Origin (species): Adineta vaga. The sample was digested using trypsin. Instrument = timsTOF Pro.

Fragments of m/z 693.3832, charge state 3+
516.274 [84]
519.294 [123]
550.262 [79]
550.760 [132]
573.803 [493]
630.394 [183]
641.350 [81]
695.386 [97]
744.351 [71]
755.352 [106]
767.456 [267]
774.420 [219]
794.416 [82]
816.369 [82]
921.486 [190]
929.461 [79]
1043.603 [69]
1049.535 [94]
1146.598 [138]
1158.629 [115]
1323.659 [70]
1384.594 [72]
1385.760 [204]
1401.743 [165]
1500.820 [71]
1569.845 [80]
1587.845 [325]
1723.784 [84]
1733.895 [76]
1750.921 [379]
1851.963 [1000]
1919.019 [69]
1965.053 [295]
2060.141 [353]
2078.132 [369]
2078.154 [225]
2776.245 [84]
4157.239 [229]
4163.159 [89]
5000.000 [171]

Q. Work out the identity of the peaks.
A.
630.39 → y5
767.46 → y6
1043.60 → y8
1158.63 → y9
1401.74 → y11
1500.82 → y12
1587.85 → y13
1750.92 → y14
1851.96 → y15
1965.05 → y16
1569.85 → y13-H2O
1733.90 → y14-NH3
2078.13 → precursor

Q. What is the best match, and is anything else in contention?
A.
1. LLTYSVDKDYLHTLQIR: 99%

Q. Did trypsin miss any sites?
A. No cut occurred after K8, so the count is 1.